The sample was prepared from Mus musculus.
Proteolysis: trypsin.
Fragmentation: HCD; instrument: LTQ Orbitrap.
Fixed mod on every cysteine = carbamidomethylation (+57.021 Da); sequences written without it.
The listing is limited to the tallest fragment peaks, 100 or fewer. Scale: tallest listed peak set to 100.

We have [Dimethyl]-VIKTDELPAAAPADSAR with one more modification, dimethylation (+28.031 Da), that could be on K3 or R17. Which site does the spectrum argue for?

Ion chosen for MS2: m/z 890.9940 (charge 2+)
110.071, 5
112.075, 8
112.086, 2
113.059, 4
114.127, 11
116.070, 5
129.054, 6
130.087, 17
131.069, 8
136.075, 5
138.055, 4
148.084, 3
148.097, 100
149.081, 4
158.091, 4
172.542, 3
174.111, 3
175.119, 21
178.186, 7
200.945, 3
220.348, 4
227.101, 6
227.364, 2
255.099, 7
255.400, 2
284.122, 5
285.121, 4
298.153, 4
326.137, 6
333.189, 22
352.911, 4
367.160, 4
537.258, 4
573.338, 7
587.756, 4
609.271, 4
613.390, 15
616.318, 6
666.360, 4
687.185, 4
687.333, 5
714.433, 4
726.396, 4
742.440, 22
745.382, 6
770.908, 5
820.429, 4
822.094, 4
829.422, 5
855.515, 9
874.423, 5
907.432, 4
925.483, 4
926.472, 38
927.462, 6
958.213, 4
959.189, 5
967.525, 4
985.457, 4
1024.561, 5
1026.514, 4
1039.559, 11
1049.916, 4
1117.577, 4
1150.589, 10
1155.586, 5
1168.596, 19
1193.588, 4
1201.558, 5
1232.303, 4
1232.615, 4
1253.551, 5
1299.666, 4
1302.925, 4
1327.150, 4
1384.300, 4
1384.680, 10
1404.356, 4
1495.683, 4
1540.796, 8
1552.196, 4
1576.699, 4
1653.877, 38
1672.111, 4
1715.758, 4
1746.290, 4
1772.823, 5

The site is K3: [Dimethyl]-VIK[Dimethyl]TDELPAAAPADSAR. Putting the modification on K3 matches y3 at 333.189, b6 at 742.440 and y10 at 926.472; putting it on R17 does not.

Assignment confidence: 0.90
Identified fragments:
112.09,imm R-NH3
158.09,y1-NH3
175.12,y1
284.12,internal PAD
333.19,y3
613.39,b5
687.33,y7
742.44,b6
770.91,y15^2
829.42,y9
855.52,b7
926.47,y10
1039.56,y11
1150.59,y12-H2O
1168.60,y12
1384.68,y14
1540.80,y15
1653.88,y16